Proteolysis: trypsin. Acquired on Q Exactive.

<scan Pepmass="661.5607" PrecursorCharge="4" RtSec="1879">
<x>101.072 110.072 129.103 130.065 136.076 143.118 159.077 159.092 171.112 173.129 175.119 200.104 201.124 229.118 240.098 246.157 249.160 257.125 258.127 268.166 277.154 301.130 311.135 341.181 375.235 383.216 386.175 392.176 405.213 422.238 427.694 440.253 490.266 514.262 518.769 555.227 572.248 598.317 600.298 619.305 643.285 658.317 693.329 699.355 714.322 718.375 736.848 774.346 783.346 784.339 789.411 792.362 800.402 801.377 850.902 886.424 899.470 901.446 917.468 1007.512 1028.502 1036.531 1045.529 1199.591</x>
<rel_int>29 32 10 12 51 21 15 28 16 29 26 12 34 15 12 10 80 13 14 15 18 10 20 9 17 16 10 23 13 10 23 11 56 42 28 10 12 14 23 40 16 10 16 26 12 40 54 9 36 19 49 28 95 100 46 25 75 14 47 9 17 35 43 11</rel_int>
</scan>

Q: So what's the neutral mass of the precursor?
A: 2642.214 Da, where the mass equals 4 times (m/z − 1.00728).

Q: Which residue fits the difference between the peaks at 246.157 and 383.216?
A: The peaks are 137.059 apart, matching histidine (H) with residue mass 137.059.

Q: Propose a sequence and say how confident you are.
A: WAQADAASAAVESADYHVTTSQHAR
Est. probability: 99%

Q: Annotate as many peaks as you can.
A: 101.07 (imm(Q)) | 110.07 (imm(H)) | 136.08 (imm(Y)) | 143.12 (internal AV-CO) | 159.08 (internal AS) | 159.09 (imm(W)) | 171.11 (internal AV) | 173.13 (internal VT-CO) | 175.12 (y_1) | 200.10 (internal AQ) | 201.12 (internal VT) | 229.12 (internal VE) | 246.16 (y_2) | 258.13 (b_2) | 301.13 (internal YH) | 383.22 (y_3) | 518.77 (y_9^2) | 555.23 (b_5-NH3) | 572.25 (b_5) | 600.30 (y_10^2) | 643.29 (b_6) | 693.33 (y_12^2) | 699.36 (y_6) | 714.32 (b_7) | 736.85 (y_13^2) | 783.35 (b_8-H2O) | 792.36 (y_14-H2O^2) | 800.40 (y_7) | 801.38 (y_14^2) | 850.90 (y_15^2) | 886.42 (y_16^2) | 899.47 (y_8) | 1036.53 (y_9) | 1199.59 (y_10)

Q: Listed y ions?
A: y1, y2, y3, y6, y7, y8, y9, y10, y12, y13, y14, y15 and y16.